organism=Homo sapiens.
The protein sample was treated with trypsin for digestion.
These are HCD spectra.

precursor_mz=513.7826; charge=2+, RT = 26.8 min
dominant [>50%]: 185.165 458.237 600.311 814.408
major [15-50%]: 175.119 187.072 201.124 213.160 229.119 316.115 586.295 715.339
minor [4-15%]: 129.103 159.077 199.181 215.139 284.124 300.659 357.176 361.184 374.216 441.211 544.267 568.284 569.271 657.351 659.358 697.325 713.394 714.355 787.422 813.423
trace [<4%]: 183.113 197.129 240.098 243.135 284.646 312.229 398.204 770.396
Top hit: VIVQ[+0.9840]QPGER (almost certain)
Precursor error: +0.1 ppm
Bonds covered: 6 of 8
From protein: Unconventional myosin-Id (MYO1D, O94832)
Protein positions: 191-199
Protein's organism: Homo sapiens
Order not fixed by the main ion series: V1-I2, G7-E8
Fragment ions: 159.077 GE-CO internal, 175.119 y(1), 185.165 a(2), 187.072 GE internal, 201.124 VQ[+0.9840]-CO internal, 213.160 b(2), 229.119 VQ[+0.9840] internal, 284.124 PGE internal, 284.646 y(5)-H2O^2, 312.229 b(3), 357.176 VQ[+0.9840]Q internal, 361.184 y(3), 441.211 y(4)-NH3, 458.237 y(4), 568.284 y(5)-H2O, 569.271 y(5)-NH3, 586.295 y(5), 697.325 y(6)-H2O, 715.339 y(6), 814.408 y(7)